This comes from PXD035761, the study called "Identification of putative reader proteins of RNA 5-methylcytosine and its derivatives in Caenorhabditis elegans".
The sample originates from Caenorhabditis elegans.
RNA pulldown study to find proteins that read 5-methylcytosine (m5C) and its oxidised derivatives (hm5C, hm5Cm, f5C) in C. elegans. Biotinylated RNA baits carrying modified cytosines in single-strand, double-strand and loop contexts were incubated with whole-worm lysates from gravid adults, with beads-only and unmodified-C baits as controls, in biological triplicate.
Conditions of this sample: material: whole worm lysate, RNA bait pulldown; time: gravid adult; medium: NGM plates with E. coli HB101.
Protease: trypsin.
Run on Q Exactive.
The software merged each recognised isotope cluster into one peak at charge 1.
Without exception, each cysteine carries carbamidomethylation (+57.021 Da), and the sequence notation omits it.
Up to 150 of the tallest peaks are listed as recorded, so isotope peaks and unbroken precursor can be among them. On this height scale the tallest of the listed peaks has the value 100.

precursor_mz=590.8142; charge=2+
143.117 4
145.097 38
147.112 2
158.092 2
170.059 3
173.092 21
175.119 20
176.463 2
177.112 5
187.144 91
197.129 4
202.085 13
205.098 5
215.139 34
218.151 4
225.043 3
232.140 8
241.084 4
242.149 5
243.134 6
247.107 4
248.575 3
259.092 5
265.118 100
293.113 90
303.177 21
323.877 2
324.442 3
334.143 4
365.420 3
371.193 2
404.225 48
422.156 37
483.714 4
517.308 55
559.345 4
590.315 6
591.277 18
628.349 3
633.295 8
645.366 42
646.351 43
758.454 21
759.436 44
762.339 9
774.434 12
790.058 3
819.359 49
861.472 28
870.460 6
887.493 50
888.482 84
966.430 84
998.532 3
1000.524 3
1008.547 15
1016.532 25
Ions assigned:
mz,ion
147.112,y1
218.151,y2
559.345,y5
774.434,y7
861.472,y8
1008.547,y9
173.092,b2
145.097,a2
Call: TAFSSQLVEAK (confidence 0.90)
Mods: none
Calculated monoisotopic mass: 1179.6136 Da
Share of listed intensity explained: 10%
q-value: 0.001
Organism: Caenorhabditis elegans
Order taken from the database: T1-A2, S5-Q6, L7-E9